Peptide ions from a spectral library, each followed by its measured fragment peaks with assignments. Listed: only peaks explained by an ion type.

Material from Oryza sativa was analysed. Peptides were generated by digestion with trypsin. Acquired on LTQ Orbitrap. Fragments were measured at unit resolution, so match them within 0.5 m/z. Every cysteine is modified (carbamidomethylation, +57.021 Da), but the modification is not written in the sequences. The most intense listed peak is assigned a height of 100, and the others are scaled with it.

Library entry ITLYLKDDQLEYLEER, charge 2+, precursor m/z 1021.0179
304.2	11	y2
433.2	9	y3
463.4	8	a4
473.3	12	b4-H2O
491.4	5	b4
546.4	8	y4
586.5	7	b5-H2O
604.5	5	b5
709.4	31	y5
710.5	5	y5+i
719.3	14	y11^2
732.4	8	b6
776.0	13	y12^2
829.6	5	b7-H2O
838.5	32	y6
839.5	13	y6+i
847.4	28	b7
848.3	6	b7+i
857.6	29	y13^2
913.9	39	y14^2
951.6	19	y7
955.6	6	y15-H2O^2
962.3	23	b8
1079.4	35	y8
1080.4	6	y8+i
1177.7	5	y9-NH3
1194.6	37	y9
1195.6	14	y9+i
1309.6	100	y10
1310.7	36	y10+i
1437.7	71	y11
1438.8	26	y11+i
1495.6	8	b12
1496.6	6	b12+i
1550.7	34	y12
1551.7	10	y12+i
1608.9	8	b13
1737.8	9	b14
P(correct): 99%

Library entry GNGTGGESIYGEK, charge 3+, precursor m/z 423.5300
248.6	26	y4^2
333.2	23	y3
348.6	10	y6^2
369.2	31	b5-H2O
370.2	2	b5-H2O+i
378.1	82	b9-H2O^2
387.1	23	b5 or b9^2
468.7	3	b10^2
496.3	100	y4
609.2	5	y5
642.3	5	b8-H2O
696.4	6	y6
755.2	14	b9-H2O
773.1	7	b9
P(correct): 99%